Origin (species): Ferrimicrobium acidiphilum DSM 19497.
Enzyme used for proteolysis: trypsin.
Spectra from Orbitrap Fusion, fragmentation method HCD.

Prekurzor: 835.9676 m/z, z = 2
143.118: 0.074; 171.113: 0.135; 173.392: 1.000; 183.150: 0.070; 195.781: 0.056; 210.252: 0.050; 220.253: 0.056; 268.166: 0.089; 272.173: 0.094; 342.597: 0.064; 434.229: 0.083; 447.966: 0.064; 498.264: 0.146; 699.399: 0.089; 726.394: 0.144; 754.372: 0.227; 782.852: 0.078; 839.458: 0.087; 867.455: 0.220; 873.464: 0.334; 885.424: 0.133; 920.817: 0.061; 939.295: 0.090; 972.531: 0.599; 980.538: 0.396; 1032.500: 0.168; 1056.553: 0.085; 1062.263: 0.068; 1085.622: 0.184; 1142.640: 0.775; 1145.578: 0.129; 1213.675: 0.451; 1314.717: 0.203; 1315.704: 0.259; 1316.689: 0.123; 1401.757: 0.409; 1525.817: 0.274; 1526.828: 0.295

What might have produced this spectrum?
- VAVSTAGIVFSFLGFR - 0.99

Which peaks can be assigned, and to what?
a2: 143.12
b2: 171.11
b8: 699.40
y6: 726.39
y7: 873.46
y8: 972.53
y9: 1085.62
y10: 1142.64
y11: 1213.68
y12: 1314.72
y13: 1401.76

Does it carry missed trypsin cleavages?
None present.